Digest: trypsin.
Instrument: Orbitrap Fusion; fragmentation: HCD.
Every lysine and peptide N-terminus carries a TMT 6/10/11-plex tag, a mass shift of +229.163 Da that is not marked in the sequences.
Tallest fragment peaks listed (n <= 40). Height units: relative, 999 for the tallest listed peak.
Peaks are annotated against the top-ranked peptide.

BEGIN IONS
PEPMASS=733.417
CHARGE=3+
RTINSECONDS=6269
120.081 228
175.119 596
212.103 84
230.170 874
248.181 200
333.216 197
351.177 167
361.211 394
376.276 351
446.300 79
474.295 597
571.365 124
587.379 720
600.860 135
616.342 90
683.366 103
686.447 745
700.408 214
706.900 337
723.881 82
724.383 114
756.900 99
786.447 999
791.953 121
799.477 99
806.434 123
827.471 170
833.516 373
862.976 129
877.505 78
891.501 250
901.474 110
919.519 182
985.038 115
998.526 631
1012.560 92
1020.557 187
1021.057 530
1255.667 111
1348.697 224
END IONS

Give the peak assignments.
175.119 -> y1 +R, 616.342 -> y5, 786.447 -> y7 +GL, 901.474 -> y8 +D, 998.526 -> y9 +P, 683.366 -> y12^2+ +PNR, 756.900 -> y13^2+ +F, 806.434 -> y14^2+ +V, 862.976 -> y15^2+ +I, 919.519 -> y16^2+ +L, 361.211 -> b1 +M, 474.295 -> b2 +L, 587.379 -> b3 +I, 686.447 -> b4 +V, 833.516 -> b5 +F, 600.860 -> b8^2+ +PNR, 706.900 -> b10^2+ +PD, 791.953 -> b12^2+ +GL, 827.471 -> b13^2+ +A, 891.501 -> b14^2+ +Q, 1012.560 -> b16^2+ +LE, 1348.697 -> y12-NH3, 333.216 -> a1, 446.300 -> a2, 212.103 -> internal PN, 120.081 -> imm. F, 230.170 -> whole tag

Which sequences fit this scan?
MLIVFPNRPDGLAQLER 99%

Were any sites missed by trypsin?
It has none.

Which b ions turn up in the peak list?
b1, b2, b3, b4, b5, b8, b10, b12, b13, b14 and b16.